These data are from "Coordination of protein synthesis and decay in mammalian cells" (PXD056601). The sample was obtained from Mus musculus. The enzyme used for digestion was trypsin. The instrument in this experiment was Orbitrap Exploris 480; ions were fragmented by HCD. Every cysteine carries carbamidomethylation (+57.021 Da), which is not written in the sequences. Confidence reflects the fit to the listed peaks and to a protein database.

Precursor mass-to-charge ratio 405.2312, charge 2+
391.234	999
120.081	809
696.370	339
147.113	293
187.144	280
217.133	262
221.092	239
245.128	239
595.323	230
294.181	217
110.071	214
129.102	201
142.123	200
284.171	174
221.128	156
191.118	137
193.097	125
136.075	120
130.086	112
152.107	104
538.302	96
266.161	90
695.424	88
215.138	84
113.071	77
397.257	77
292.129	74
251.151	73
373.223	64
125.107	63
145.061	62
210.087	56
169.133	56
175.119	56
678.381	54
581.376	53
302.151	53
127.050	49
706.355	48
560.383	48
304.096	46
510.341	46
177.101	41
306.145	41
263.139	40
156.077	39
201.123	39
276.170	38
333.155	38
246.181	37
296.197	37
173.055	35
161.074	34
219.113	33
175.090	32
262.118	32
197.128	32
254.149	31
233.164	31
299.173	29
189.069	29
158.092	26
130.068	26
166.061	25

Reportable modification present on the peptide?
No modification to report.

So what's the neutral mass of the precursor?
The value is 808.448 Da, the product of (m/z − 1.00728) and 2.

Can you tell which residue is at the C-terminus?
It is lysine (K).

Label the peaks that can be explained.
120.08 -> F immonium | 129.10 -> y1-H2O | 130.09 -> y1-NH3 | 147.11 -> y1 | 187.14 -> a2 | 197.13 -> b2-H2O | 215.14 -> b2 | 217.13 -> int. FP-CO | 245.13 -> int. FP | 254.15 -> b3-H2O | 276.17 -> y2-H2O | 294.18 -> y2 | 302.15 -> int. GFP | 306.15 -> int. TGF | 373.22 -> y3-H2O | 391.23 -> y3 | 538.30 -> y4 | 595.32 -> y5 | 696.37 -> y6

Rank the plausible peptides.
LTGFPFK, 99%
Likely also present: DGMAFNALIHK [z=3] - 173.06 -> b2 | 284.17 -> y2 | 304.10 -> b3 | 397.26 -> y3 | 510.34 -> y4 | 581.38 -> y5 | 695.42 -> y6